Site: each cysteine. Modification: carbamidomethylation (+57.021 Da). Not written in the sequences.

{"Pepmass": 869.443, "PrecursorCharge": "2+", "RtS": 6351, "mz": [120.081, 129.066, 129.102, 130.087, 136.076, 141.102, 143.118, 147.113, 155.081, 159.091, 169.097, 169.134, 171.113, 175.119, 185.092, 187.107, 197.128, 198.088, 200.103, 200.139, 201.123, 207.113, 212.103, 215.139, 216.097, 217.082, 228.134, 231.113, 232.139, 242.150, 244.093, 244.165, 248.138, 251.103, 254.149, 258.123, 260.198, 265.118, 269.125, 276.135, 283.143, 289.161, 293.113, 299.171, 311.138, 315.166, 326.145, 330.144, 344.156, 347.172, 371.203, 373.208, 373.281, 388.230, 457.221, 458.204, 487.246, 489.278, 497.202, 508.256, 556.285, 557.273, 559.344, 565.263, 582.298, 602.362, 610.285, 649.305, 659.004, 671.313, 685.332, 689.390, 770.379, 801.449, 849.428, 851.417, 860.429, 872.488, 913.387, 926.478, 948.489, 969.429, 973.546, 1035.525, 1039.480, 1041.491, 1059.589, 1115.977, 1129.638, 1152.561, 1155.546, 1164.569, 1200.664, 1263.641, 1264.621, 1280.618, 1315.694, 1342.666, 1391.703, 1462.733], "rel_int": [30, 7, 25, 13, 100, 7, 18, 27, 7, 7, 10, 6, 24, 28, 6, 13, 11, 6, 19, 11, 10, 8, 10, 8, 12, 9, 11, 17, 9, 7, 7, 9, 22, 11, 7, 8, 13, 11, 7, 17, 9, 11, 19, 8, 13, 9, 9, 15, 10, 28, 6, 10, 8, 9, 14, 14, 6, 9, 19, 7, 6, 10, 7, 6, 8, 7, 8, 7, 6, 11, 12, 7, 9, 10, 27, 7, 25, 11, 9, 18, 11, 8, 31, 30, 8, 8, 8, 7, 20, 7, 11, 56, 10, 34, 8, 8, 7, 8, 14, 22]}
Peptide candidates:
1. ASYTDAGVTAAQTLVNR (98%)
Mods: none | Calculated monoisotopic mass: 1736.8693 Da | Explained intensity: 22% | Backbone bonds with an ion: 10 of 16 | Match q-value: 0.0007 | Organism: Caenorhabditis elegans
Marked peaks: 136.076 = imm(Y), 175.119 = y1, 228.134 = internal AGV, 244.093 = internal DAG, 289.161 = y2, 371.203 = y3-17, 388.230 = y3, 602.362 = y5, 801.449 = y7, 860.429 = prec-18^2, 872.488 = y8, 973.546 = y9, 1129.638 = y11, 1200.664 = y12, 1315.694 = y13
Likely interfering peptide: QFAQVESVCSLTVNR, charge 2, m/z 869.43; its peaks: 276.135 = b2, 347.172 = b3, 489.278 = y4, 689.390 = y6, 849.428 = y7, 948.489 = y8, 1035.525 = y9, 1164.569 = y10, 1263.641 = y11, 1462.733 = y13

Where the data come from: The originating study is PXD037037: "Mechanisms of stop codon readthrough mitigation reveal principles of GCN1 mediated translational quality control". Species listed for the study: Caenorhabditis elegans and Homo sapiens. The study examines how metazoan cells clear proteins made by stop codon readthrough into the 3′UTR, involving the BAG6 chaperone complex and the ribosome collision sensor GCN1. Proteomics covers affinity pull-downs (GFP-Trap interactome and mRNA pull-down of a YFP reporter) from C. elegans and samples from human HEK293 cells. Enzyme: trypsin. Instrument: Q Exactive HF (fragmentation by HCD).